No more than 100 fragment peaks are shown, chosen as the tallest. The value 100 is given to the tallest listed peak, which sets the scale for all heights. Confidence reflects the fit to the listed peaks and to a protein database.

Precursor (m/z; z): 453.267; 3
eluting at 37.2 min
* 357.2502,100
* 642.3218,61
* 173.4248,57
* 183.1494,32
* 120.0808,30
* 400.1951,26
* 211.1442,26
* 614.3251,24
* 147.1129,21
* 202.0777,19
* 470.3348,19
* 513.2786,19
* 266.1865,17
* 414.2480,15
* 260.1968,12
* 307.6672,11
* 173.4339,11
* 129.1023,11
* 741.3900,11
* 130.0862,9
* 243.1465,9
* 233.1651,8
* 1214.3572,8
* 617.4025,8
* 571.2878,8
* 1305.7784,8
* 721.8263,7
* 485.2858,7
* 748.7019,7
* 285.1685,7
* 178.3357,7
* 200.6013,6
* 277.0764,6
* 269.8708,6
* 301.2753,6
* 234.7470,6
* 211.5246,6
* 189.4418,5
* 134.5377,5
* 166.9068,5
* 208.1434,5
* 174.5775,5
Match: AGRDIEVFIPLK
Match confidence: 0.99
PTMs: none | Formula: C63H104N16O17 | Calculated monoisotopic mass: 1356.7765 Da | Explained intensity: 63% | Observed mass: 1356.779 Da
Annotation: 147.1129 [y1]; 260.1968 [y2]; 357.2502 [y3]; 470.3348 [y4]; 617.4025 [y5]; 285.1685 [b3]; 400.1951 [b4]; 200.6013 [b4++]; 513.2786 [b5]; 642.3218 [b6]; 741.3900 [b7]; 129.1023 [y1-H2O]; 130.0862 [y1-NH3]; 485.2858 [a5]; 614.3251 [a6]; 183.1494 [int(IP-CO)]; 211.1442 [int(IP)]; 120.0808 [imm F]

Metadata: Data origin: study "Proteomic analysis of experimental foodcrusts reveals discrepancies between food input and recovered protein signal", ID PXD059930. Proteins were subjected to digestion with trypsin. The instrument was Orbitrap Fusion, and the fragmentation method was HCD.